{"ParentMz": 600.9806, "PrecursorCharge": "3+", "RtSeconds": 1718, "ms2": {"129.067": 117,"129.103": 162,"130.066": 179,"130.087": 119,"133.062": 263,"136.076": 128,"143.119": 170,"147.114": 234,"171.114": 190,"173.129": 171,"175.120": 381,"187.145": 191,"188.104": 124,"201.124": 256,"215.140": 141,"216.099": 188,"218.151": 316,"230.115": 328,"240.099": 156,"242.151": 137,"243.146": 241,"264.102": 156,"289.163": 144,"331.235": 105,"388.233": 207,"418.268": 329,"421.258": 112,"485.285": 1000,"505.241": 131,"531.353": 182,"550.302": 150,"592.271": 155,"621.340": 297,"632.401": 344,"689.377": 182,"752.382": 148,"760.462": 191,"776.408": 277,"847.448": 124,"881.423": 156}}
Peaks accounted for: -
Shortlist: no confident match
Neutral mass: 1799.920 Da

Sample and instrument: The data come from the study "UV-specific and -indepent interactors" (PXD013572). Taxon: Homo sapiens. Recorded for this sample: strain: U2OS Flp-In/T-REx; material: cells, chromatin-enriched fraction; treatment: UV-C irradiation; dose: 20 J/m2; time: 1 h after UV; medium: DMEM with 10% fetal bovine serum. Proteins were cut into peptides with trypsin. Measured on Q Exactive (HCD).